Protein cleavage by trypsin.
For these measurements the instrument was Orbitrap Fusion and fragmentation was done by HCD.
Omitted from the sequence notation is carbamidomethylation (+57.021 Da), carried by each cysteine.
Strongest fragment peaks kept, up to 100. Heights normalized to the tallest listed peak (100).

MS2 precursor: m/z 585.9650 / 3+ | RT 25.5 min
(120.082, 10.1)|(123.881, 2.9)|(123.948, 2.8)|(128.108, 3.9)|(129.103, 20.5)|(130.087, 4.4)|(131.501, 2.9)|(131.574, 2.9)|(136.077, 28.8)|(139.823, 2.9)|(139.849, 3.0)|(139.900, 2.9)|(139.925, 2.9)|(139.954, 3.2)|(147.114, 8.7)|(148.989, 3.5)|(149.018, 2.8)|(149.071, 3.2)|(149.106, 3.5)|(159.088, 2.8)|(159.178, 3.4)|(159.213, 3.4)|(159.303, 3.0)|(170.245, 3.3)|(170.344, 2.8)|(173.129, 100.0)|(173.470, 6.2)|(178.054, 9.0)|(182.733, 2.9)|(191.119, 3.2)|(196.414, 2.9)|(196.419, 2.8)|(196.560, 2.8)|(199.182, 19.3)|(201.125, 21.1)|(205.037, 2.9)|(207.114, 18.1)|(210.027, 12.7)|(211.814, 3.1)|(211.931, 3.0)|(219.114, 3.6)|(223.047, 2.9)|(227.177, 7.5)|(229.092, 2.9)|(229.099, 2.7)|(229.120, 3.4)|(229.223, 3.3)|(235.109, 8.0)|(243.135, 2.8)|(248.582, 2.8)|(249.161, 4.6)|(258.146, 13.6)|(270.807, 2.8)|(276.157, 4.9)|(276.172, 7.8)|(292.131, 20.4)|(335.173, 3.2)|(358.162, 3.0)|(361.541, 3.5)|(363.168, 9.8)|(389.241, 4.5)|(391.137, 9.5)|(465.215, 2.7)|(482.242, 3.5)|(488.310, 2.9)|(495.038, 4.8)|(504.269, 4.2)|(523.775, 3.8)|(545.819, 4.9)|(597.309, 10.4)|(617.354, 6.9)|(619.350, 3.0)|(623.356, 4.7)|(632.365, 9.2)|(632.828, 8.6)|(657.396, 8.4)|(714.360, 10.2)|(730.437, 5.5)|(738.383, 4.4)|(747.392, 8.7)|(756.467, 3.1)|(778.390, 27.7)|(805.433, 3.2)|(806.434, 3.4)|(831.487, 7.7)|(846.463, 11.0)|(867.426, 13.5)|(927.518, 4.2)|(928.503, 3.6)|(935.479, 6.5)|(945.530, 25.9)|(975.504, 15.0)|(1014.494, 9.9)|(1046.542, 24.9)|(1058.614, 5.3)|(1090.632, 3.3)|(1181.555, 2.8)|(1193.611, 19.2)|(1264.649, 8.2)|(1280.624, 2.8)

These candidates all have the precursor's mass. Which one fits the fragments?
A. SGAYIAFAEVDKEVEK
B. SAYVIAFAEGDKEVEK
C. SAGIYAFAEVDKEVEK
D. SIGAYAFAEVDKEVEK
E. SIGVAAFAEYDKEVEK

The answer is D, SIGAYAFAEVDKEVEK. Matched b and y ions: 13 for A, 5 for B, 14 for C, 17 for D and 8 for E.

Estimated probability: 99%
Assigned peaks:
120.08 → immonium F
129.10 → y1-H2O
130.09 → y1-NH3
136.08 → immonium Y
147.11 → y1
173.13 → a2
191.12 → internal AF-CO
201.13 → b2
207.11 → internal AY-CO
219.11 → internal AF
229.12 → internal EV
235.11 → internal AY
258.15 → b3
276.16 → y2
292.13 → internal GAY
358.16 → internal EVE
363.17 → internal GAYA
504.27 → y4
523.78 → y9²⁺
597.31 → y10²⁺
632.37 → y5
632.83 → y11²⁺
714.36 → y12²⁺
747.39 → y6
778.39 → y14²⁺
846.46 → y7
975.50 → y8
1046.54 → y9
1193.61 → y10
1264.65 → y11